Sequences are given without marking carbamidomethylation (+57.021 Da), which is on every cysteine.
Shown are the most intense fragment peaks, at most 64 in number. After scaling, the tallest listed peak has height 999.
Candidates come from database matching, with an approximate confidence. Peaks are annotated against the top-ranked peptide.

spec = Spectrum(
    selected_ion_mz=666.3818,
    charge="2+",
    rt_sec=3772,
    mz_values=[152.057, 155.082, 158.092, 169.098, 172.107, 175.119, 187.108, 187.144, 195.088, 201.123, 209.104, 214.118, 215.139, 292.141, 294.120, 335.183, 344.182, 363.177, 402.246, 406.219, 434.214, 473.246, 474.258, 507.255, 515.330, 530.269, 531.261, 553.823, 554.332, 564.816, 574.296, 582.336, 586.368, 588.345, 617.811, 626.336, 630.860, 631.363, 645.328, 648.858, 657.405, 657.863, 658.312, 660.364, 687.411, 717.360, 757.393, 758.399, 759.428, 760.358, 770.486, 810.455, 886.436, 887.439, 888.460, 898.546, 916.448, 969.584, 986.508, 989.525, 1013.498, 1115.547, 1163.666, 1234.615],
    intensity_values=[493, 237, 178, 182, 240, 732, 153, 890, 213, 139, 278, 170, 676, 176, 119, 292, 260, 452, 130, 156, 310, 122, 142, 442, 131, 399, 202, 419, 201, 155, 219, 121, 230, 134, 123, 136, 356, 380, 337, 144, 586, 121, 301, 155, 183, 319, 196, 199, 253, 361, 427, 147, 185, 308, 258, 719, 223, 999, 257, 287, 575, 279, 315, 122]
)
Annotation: 175.119 y1 +R; 402.246 y4 +GVA; 515.330 y5 +L; 586.368 y6 +A; 657.405 y7 +A; 770.486 y8 +L; 898.546 y9 +Q; 969.584 y10 +A; 553.823 y11 2+ +H; 1163.666 y12 +G; 582.336 y12 2+; 630.860 y13 2+ +P; 169.098 b2 +AP; 363.177 b4 +GH; 434.214 b5 +A; 158.092 y1-NH3; 335.183 a4; 406.219 a5; 657.863 precursor-NH3 2+; 292.141 int PGH; 631.363 y13 2+ 13C
Hits:
#1 APGHAQLAALGVAR - 99%
Modified residues: none
Formula: C58H98N20O16
Monoisotopic mass: 1330.7470 Da
Intensity explained: 40%
Cleavages seen: 11 of 13
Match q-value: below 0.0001
From protein: Uncharacterized protein (SPO3312, Q5LNA0)
Species: Ruegeria pomeroyi
Precursor neutral mass: 1330.749 Da
Residues whose order the peaks leave open: G11-A13
Another precursor seems to contribute: TLEVEVQGPGSGR (2+, m/z 664.85): 215.139 b2; 344.182 b3; 473.246 y5; 530.269 y6; 757.393 y8; 886.436 y9

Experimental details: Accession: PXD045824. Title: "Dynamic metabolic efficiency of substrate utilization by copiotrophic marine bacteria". Species in the dataset: Alteromonas macleodii and Ruegeria pomeroyi DSS-3. Experimental condition: strain: DSS-3; material: cells; medium: glucose + acetate. The sample was digested using trypsin. MS/MS acquired on Orbitrap Fusion.